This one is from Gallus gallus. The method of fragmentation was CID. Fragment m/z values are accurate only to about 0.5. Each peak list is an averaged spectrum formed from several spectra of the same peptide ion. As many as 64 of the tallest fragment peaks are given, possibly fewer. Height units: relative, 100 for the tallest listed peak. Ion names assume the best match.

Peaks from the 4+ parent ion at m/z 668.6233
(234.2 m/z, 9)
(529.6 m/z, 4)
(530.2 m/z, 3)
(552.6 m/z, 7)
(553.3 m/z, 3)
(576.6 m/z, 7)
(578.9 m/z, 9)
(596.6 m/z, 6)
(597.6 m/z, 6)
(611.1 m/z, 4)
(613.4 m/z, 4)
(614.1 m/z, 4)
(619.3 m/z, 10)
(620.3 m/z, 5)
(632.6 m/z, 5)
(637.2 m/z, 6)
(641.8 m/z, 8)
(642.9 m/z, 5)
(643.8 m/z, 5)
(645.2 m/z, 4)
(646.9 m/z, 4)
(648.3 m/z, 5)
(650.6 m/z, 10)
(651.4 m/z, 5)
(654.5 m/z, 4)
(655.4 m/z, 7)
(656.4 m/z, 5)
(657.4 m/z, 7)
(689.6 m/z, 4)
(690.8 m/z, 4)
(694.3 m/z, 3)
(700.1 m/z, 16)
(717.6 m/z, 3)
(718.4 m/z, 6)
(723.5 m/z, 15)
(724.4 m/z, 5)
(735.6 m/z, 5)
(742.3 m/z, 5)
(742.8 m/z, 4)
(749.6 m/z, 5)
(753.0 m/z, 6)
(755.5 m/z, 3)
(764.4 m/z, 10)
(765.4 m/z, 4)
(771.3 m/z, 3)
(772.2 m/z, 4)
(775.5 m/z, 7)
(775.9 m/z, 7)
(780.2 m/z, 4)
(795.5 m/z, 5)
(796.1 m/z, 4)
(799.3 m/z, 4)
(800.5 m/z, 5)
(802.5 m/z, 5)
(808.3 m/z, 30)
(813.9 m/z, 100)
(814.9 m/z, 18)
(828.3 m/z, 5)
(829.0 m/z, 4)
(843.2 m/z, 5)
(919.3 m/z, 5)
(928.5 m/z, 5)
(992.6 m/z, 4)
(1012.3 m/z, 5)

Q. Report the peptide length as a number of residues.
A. Residues: 24.

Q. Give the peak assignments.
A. [(234.2, "y2"), (808.3, "y15 2+"), (530.2, "b5"), (578.9, "b10 2+"), (764.4, "b13 2+"), (619.3, "b16 3+"), (723.5, "b19 3+"), (813.9, "b22 3+")]

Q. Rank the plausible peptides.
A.
- GAC[+57.0215]KLHRSFVKLEKTVQLAGVDSK (0.99)

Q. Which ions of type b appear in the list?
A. b5, b10, b13, b16, b19 and b22.